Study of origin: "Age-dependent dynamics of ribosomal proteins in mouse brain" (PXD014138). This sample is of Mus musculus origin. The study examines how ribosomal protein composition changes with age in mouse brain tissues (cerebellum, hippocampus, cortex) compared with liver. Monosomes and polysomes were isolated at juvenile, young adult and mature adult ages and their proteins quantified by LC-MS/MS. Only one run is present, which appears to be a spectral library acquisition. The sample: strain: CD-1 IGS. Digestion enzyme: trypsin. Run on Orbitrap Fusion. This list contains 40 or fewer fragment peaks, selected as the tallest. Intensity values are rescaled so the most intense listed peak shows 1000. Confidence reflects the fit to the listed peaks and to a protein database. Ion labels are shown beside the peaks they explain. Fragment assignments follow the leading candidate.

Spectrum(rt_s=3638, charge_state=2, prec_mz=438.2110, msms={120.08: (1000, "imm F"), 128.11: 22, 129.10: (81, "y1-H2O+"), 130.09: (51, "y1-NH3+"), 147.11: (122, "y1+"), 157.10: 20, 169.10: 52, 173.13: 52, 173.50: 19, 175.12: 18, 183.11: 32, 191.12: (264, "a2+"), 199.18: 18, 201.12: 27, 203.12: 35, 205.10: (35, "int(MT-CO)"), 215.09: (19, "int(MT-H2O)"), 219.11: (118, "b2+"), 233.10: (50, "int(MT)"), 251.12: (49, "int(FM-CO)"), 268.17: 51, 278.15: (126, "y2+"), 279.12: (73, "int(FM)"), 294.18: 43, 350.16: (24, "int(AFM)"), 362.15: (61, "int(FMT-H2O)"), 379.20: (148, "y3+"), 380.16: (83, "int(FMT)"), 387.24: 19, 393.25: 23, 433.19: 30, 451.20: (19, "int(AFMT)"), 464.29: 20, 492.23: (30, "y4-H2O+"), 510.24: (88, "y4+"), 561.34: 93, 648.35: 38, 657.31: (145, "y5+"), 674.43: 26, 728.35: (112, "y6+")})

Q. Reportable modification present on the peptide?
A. No modification to report.

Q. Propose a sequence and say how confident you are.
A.
* FAFMTMK [0.99]

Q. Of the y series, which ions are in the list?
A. y1, y2, y3, y4, y5 and y6.

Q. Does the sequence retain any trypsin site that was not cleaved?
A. It has none.